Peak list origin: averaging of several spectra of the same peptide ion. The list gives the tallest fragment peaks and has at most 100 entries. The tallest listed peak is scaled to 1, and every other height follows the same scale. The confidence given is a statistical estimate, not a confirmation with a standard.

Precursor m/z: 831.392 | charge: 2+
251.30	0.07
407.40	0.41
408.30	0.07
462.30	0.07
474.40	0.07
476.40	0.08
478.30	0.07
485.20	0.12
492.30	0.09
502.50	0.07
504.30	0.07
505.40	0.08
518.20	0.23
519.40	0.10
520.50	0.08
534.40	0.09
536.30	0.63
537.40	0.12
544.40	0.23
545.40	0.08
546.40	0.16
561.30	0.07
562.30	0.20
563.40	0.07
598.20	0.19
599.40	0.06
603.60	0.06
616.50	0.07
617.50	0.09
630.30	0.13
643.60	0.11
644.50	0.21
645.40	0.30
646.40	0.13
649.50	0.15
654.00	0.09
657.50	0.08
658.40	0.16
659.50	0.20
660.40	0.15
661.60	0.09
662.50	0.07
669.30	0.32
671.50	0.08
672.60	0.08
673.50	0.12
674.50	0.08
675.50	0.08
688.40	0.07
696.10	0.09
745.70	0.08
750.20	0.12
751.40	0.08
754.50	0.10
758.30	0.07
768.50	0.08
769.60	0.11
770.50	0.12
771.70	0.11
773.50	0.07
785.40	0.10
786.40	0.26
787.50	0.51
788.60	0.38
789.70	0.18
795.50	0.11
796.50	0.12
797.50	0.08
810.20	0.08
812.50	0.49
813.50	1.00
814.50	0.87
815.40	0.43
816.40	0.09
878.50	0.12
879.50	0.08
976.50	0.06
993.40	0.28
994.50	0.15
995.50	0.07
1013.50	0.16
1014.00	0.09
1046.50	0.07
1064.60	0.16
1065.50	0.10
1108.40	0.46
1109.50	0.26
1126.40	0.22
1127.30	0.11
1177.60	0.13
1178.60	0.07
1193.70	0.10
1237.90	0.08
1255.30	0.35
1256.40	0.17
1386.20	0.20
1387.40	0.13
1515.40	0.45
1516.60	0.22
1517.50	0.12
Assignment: C(pyrocam)VLELADQTLEMEK (prob. 0.99)
Modified residues: cyclised carbamidomethylation on C1; Explained intensity: 35%; Cleavages seen: 10 of 13; Protein: Intercellular adhesion molecule 1 (Icam1, Q00238); Organism: Rattus norvegicus; Stretches of unproven order: C1-L3, M12-E13
Annotation:
m/z 407.40: y3
m/z 408.30: y3 M+1
m/z 485.20: b4
m/z 518.20: y4-H2O
m/z 536.30: y4
m/z 537.40: y4 M+1
m/z 598.20: b5
m/z 654.00: y11^2
m/z 669.30: b6
m/z 750.20: y6
m/z 878.50: y7
m/z 879.50: y7 M+1
m/z 993.40: y8
m/z 994.50: y8 M+1
m/z 1013.50: b9
m/z 1046.50: y9-H2O
m/z 1064.60: y9
m/z 1065.50: y9 M+1
m/z 1108.40: b10-H2O
m/z 1109.50: b10-H2O M+1
m/z 1126.40: b10
m/z 1127.30: b10 M+1
m/z 1177.60: y10
m/z 1178.60: y10 M+1
m/z 1255.30: b11
m/z 1256.40: b11 M+1
m/z 1515.40: b13
m/z 1516.60: b13 M+1

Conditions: organism=Rattus norvegicus. The fragments were produced by CID. Fragment masses are of low resolution, good to about 0.5 m/z.